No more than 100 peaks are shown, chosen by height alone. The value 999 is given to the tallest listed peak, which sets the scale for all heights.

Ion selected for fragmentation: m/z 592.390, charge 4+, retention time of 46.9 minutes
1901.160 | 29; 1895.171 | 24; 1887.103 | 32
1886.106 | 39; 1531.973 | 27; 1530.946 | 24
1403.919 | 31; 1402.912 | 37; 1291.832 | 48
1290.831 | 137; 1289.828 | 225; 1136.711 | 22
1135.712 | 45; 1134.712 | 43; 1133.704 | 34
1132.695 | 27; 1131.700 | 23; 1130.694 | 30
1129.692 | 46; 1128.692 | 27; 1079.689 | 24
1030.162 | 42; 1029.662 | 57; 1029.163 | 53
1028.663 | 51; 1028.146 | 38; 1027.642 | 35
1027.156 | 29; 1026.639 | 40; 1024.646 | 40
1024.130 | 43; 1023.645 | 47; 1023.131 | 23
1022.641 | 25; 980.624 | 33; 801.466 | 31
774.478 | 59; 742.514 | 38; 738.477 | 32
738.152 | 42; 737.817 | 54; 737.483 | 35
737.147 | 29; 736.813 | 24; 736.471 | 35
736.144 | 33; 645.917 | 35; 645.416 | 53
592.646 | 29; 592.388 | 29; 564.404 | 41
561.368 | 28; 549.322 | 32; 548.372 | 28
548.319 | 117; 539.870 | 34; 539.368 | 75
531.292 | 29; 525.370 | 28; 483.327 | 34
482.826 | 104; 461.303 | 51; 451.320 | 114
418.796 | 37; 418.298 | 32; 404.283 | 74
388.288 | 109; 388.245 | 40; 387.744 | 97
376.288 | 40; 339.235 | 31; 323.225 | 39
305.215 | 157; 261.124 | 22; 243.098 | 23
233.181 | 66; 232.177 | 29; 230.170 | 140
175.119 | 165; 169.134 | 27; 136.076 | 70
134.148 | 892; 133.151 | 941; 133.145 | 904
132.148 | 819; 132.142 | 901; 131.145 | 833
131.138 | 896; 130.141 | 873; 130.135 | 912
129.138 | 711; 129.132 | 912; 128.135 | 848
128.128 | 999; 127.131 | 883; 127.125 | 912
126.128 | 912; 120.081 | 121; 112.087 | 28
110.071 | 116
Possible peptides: {"[TMTpro]-VK[TMTpro]QLPLVK[TMTpro]PYLR": 0.99}
Elemental formula: C94[13C]21H195N21[15N]6O24
Matched intensity: 86%
Cleavages seen: 8 of 11
Protein match: Clathrin heavy chain 1 (CLTC, Q00610)
Protein positions: 1442-1453
Protein's organism: Homo sapiens
Measured neutral mass: 2365.531 Da
Interpreted peaks:
- imm R-NH3, 112.087
- tag reporter, 126.128
- tag reporter, 127.125
- tag reporter, 127.131
- tag reporter, 128.128
- tag reporter, 128.135
- tag reporter, 129.132
- tag reporter, 129.138
- tag reporter, 130.135
- tag reporter, 130.141
- tag reporter, 131.138
- tag reporter, 131.145
- tag reporter, 132.142
- tag reporter, 132.148
- tag reporter, 133.145
- tag reporter, 133.151
- tag reporter, 134.148
- imm Y, 136.076
- y1, 175.119
- whole tag, 305.215
- a1, 376.288
- b1, 404.283
- b2^2+, 418.796
- b3^2+, 482.826
- b3^2+ M+1, 483.327
- y4-NH3, 531.292
- b4^2+, 539.368
- b4^2+ M+1, 539.870
- y4, 548.319
- y4 M+1, 549.322
- precursor^4+, 592.388
- y8^2+, 645.416
- y8^2+ M+1, 645.917
- PLVK[TMTpro] internal, 742.514
- y5, 980.624
- y6, 1079.689
- y8, 1289.828
- y8 M+1, 1290.831
- y8 M+2, 1291.832
- y9, 1402.912
- y9 M+1, 1403.919

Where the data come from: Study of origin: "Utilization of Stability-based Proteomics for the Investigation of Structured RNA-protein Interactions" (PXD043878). The origin of the sample is Homo sapiens. Sample details: strain: LNCaP; material: nuclear lysate. For digestion, trypsin was used. The instrument in this experiment was Orbitrap Exploris 480; ions were fragmented by HCD.